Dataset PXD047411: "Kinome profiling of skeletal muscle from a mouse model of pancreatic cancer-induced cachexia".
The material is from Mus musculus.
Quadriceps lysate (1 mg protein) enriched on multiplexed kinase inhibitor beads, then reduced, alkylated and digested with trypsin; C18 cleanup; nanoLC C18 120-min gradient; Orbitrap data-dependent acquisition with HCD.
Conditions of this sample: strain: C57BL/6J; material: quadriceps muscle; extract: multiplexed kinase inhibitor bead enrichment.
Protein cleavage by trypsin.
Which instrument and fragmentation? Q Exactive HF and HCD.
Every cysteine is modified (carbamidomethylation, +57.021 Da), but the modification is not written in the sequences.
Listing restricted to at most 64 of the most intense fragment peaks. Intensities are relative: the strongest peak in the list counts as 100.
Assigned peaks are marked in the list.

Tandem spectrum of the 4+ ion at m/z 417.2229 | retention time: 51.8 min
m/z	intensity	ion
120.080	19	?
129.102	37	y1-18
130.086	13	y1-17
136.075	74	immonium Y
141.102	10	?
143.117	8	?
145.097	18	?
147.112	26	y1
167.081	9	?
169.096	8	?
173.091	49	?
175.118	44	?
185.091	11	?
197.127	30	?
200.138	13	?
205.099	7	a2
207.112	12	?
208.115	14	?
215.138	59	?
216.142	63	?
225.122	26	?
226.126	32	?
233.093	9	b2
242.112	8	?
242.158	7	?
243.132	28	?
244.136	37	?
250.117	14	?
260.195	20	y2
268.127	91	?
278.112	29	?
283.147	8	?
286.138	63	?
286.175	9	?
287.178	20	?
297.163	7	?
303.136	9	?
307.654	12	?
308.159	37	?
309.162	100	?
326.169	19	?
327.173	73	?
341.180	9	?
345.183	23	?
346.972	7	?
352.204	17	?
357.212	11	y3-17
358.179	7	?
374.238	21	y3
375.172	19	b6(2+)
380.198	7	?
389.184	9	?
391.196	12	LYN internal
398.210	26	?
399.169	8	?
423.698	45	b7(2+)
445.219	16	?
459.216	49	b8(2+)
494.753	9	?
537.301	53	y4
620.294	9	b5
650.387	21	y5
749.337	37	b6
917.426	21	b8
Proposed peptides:
- MTHLHEPAVLYNLK - high
PTMs: none
Monoisotopic mass: 1664.8708 Da
Mass error: -5.0 ppm
Backbone bonds with an ion: 10 of 13
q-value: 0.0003
Precursor neutral mass: 1664.862 Da
Order not fixed by the main ion series: M1-T2, H3-H5